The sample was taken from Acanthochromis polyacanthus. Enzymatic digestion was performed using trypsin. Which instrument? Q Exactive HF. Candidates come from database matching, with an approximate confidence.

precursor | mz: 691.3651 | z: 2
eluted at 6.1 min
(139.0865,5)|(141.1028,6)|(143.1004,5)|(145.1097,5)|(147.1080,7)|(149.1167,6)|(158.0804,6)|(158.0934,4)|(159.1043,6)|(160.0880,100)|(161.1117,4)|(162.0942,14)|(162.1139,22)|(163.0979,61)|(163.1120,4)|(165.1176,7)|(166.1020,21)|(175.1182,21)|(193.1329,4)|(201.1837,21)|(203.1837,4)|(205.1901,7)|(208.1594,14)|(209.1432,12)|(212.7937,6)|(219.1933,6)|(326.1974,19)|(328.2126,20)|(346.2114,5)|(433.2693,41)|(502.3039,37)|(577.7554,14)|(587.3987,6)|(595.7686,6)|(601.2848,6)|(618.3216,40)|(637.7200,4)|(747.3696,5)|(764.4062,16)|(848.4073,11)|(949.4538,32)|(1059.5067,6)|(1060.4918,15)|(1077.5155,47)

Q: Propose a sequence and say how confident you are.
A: [iTRAQ8plex]-QTTEPASSTR
Match confidence: near certain, 99%
Close rivals: none

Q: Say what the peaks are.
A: b1 (433.27) | y6 (618.32) | y9 (949.45) | y1 (175.12) | b4 (764.41) | y8 (848.41) | y1-NH3 (158.09)

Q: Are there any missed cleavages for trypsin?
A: None.